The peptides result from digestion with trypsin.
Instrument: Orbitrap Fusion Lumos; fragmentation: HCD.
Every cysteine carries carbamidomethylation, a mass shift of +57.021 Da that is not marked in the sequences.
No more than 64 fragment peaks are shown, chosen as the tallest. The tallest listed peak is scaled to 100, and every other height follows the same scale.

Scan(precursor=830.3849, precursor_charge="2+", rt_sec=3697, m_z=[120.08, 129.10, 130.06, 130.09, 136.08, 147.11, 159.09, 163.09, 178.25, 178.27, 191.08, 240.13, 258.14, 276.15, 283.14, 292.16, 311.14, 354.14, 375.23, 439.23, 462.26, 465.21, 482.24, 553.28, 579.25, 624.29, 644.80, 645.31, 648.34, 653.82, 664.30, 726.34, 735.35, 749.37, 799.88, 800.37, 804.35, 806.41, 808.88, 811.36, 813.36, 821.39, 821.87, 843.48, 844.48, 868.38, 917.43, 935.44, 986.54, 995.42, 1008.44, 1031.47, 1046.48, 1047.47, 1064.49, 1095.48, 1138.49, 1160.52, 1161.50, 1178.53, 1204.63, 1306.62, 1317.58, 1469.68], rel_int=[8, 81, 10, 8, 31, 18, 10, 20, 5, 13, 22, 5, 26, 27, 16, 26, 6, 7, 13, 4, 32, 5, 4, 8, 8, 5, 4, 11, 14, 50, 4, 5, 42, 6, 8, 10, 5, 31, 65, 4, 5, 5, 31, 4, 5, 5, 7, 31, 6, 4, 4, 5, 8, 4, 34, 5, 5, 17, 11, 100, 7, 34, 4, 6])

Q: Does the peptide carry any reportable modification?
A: Modified: yes (carbamylation on the N-terminus).

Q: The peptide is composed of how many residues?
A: The peptide has 13 residues.

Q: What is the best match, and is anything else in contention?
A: (+43.01)-FYKNEEGTWSVEK (90%)

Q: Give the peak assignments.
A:
1178.53	y10
129.10	y1-H2O
653.82	y11++
735.35	y12++
1306.62	y11
1064.49	y9
462.26	y4
136.08	Y immonium
806.41	y7
935.44	y8
821.87	prec-NH3++
276.15	y2
258.14	y2-H2O
292.16	int YK
191.08	b1
163.09	a1
147.11	y1
1160.52	y10-H2O
648.34	y5
375.23	y3
1161.50	y10-NH3
645.31	y11-NH3++
159.09	W immonium
120.08	F immonium
1046.48	y9-H2O
579.25	b4-NH3
130.09	y1-NH3
917.43	y8-H2O
354.14	b2
749.37	y6
1469.68	y12
726.34	y12-H2O++
465.21	b3-NH3
1047.47	y9-NH3
995.42	b8-NH3
644.80	y11-H2O++
482.24	b3

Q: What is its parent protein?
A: Selenium-binding protein 2 (Selenbp2, Q63836), residues 277 to 289.

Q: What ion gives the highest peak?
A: Assignment for m/z 1178.53: y10, i.e. the last 10 residues (NEEGTWSVEK), charge 1+.

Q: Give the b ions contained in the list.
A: b1, b2 and b3.

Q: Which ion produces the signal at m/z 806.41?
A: m/z 806.41: y7, the last 7 residues (GTWSVEK), charge 1+.